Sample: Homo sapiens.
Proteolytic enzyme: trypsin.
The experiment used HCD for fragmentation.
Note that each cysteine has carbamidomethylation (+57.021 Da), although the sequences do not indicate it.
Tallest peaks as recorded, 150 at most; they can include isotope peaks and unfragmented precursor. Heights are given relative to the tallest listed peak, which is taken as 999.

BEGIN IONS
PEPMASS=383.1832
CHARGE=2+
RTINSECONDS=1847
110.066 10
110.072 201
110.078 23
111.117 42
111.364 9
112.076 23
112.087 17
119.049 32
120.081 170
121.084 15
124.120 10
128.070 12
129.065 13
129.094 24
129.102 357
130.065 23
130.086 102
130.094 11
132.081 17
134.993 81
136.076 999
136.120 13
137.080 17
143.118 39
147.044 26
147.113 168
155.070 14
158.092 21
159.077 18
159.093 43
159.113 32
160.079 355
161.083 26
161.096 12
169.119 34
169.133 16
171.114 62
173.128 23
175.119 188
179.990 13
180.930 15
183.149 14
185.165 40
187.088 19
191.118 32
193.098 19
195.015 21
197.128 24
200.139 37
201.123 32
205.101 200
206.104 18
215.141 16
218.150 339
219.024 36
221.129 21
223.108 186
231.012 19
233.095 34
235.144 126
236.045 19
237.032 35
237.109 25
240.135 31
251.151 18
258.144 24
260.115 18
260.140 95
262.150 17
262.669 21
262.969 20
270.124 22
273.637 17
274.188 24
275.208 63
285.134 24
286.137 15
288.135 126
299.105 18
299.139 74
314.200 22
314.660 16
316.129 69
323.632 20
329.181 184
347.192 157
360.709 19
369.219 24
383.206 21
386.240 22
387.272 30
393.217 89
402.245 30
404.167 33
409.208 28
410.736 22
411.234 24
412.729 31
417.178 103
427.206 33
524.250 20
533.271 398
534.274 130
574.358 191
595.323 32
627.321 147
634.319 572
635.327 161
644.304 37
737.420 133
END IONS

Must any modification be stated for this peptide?
Nope.

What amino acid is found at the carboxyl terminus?
Residue: lysine (K).

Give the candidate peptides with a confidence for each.
MTWEAK
Match probability: 98%

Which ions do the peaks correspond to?
129.102 y1-H2O
130.086 y1-NH3
147.113 y1
159.093 imm(W)
200.139 y2-H2O
201.123 y2-NH3
205.101 a2
206.104 a2 isotope
218.150 y2
233.095 b2
329.181 y3-H2O
347.192 y3
417.178 TWE internal
533.271 y4
534.274 y4 isotope
634.319 y5
635.327 y5 isotope